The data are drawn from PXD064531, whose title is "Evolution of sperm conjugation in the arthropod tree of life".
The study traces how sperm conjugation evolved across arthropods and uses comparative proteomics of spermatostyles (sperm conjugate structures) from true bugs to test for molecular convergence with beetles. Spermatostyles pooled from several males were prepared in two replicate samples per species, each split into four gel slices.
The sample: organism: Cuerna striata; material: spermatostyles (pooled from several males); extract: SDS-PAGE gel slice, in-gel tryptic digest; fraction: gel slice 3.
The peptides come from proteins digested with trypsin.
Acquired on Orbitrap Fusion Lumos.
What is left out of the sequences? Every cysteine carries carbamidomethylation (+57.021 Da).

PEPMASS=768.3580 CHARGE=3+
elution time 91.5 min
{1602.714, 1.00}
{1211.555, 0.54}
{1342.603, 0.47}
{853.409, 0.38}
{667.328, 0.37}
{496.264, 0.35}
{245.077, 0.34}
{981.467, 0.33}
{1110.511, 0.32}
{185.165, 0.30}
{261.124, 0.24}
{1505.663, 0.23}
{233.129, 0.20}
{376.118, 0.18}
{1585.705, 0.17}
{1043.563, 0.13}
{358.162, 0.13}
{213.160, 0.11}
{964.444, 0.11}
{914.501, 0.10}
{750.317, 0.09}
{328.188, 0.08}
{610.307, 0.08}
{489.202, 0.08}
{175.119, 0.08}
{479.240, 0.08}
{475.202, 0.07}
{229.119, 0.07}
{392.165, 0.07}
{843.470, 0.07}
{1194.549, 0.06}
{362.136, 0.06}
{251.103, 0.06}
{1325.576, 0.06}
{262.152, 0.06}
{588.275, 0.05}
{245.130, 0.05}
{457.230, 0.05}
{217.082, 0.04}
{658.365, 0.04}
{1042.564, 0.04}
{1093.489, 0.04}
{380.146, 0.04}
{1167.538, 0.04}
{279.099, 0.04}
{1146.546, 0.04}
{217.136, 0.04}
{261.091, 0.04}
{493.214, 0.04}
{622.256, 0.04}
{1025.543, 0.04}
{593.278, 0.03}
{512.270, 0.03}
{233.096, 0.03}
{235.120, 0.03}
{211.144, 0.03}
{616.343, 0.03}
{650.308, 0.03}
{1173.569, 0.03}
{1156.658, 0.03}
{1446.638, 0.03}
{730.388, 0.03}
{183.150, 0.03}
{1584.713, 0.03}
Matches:
  VLDEMLPYMTEQWGNPHSR - 99%
PTMs: none
Theoretical neutral mass: 2302.0511 Da
Protein: cysteine desulfurase (g.33383, A0A1B6GW21)
Precursor neutral mass: 2302.052 Da
Stretches of unproven order: V1-L2, P16-H17
Assignments:
175.119	y1 +R
262.152	y2 +S
496.264	y4 +PH
610.307	y5 +N
667.328	y6 +G
853.409	y7 +W
981.467	y8 +Q
1110.511	y9 +E
1211.555	y10 +T
1342.603	y11 +M
1505.663	y12 +Y
1602.714	y13 +P
213.160	b2 +VL
328.188	b3 +D
457.230	b4 +E
588.275	b5 +M
479.240	y4-NH3
593.278	y5-NH3
650.308	y6-NH3
964.444	y8-NH3
1093.489	y9-NH3
1325.576	y11-NH3
1584.713	y13-H2O
185.165	a2
183.150	int. LP-CO
211.144	int. LP
217.082	int. DE-CO
217.136	int. ML-CO
229.119	int. LD
233.096	int. MT
233.129	int. PY-CO
235.120	int. PH
245.077	int. DE
245.130	int. ML
261.091	int. EM
261.124	int. PY
358.162	int. LDE
362.136	int. MTE
376.118	int. DEM
392.165	int. PYM
489.202	int. LDEM
493.214	int. PYMT
622.256	int. PYMTE
750.317	int. PYMTEQ
Probable second peptide in the scan: DYTLQALNGLGVDR, 2+, precursor 767.90. Ions: b2 279.099, b3 380.146, y6 616.343, y7 730.388, y8 843.470, y9 914.501, y10 1042.564